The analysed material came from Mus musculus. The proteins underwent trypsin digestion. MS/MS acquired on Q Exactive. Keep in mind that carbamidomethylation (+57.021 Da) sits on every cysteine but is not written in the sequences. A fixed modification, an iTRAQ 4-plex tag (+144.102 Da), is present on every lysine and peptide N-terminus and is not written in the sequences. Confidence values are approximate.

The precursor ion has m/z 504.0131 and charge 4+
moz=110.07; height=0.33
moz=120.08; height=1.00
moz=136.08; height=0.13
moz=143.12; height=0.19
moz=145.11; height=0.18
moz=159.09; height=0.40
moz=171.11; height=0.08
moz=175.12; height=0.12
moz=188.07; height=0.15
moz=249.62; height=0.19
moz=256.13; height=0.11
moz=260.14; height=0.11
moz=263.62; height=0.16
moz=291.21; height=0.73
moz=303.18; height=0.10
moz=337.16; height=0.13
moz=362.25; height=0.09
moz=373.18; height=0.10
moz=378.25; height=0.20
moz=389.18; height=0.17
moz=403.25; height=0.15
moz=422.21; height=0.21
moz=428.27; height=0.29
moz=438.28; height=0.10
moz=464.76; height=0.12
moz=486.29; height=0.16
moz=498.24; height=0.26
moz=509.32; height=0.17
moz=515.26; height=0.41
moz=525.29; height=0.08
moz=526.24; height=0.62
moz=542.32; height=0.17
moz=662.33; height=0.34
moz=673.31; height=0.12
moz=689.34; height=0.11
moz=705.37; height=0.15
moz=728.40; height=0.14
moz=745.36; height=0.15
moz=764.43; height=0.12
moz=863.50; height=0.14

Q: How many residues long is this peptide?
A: Residues: 14.

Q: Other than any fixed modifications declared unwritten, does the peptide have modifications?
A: None to report.

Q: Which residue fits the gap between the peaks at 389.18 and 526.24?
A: Delta = 137.06; match: histidine (H) (residue mass 137.06).

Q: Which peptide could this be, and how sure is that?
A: DEHFLGIESLWNHK
Probability: 0.90

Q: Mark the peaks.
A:
291.21 → y1
428.27 → y2
542.32 → y3
728.40 → y4
464.76 → y6++
260.14 → b1
389.18 → b2
526.24 → b3
263.62 → b3++
673.31 → b4
337.16 → b4++
422.21 → b6++
525.29 → y3-NH3
498.24 → a3
143.12 → int LG-CO
171.11 → int LG
110.07 → immonium H
120.08 → immonium F
159.09 → immonium W
145.11 → whole tag

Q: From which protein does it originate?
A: Dynein regulatory complex subunit 7 (Drc7, Q6V3W6), residues 333 to 346.

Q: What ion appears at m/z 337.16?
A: Assignment for m/z 337.16: b4++, i.e. the first 4 residues (DEHF), charge 2+.

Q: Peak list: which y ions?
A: y1, y2, y3, y4 and y6.